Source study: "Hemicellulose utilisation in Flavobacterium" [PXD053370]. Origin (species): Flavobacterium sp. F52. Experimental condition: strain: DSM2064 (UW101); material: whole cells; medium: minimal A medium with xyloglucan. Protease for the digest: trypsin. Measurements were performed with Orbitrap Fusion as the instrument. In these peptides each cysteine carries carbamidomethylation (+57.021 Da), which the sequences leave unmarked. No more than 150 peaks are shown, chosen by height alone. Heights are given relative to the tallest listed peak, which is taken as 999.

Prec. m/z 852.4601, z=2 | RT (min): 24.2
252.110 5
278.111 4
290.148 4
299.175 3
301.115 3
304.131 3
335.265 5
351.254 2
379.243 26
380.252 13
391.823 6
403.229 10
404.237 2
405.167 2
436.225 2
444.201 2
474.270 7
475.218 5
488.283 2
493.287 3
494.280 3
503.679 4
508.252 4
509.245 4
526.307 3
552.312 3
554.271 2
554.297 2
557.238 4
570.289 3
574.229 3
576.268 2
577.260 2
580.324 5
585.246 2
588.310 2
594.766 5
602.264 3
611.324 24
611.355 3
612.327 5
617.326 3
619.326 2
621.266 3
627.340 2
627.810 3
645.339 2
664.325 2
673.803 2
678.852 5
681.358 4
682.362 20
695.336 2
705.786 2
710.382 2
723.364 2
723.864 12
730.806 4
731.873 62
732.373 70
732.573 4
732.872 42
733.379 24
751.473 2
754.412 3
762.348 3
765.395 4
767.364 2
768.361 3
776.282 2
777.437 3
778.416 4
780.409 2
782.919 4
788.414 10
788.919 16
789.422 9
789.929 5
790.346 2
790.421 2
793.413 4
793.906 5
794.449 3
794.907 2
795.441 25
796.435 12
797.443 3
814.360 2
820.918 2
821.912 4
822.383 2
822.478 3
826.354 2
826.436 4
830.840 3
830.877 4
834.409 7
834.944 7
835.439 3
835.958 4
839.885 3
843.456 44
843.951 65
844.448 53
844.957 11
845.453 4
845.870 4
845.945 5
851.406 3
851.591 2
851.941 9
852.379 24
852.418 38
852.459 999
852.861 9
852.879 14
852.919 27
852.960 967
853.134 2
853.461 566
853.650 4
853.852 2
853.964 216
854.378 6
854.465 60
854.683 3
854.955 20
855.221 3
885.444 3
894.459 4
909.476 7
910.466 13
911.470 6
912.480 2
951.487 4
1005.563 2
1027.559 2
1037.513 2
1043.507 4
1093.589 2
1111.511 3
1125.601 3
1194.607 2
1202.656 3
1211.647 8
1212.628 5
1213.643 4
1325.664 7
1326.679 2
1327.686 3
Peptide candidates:
1) KLHNSTLDLAHALDR (0.99)
Mass error: -3.4 ppm; Share of listed intensity explained: 42%; Cleavages seen: 14 of 14; Neutral mass: 1702.906 Da
Fragment ions: y2 at 290.148, y3 at 403.229, y4 at 474.270, y5 at 611.324, y6 at 682.362, y7 at 795.441, y8 at 910.466, y11 at 1211.647, y12 at 1325.664, y13²⁺ at 731.873, y14²⁺ at 788.414, b3 at 379.243, b4 at 493.287, b5 at 580.324, b6 at 681.358, b7 at 794.449, b8 at 909.476, b10 at 1093.589, b14²⁺ at 765.395, y7-NH3 at 778.416, y9-H2O at 1005.563, y10-NH3²⁺ at 554.297, y11-NH3 at 1194.607, y13-NH3²⁺ at 723.364, b7-NH3 at 777.437, b11-H2O at 1212.628, a3 at 351.254, precursor-H2O²⁺ at 843.456, precursor-NH3²⁺ at 843.951, precursor²⁺ at 852.459, int(HN) at 252.110, y5 isotope at 612.327, y13²⁺ isotope at 732.373, y13²⁺ 2nd isotope at 732.872, y13²⁺ 3rd isotope at 733.379, y14²⁺ isotope at 788.919, y14²⁺ 2nd isotope at 789.422, y14²⁺ 3rd isotope at 789.929, precursor-NH3²⁺ isotope at 844.448, precursor-NH3²⁺ 2nd isotope at 844.957, precursor-NH3²⁺ 3rd isotope at 845.453, y8 isotope at 911.470, y8 2nd isotope at 912.480, y12 isotope at 1326.679, y12 2nd isotope at 1327.686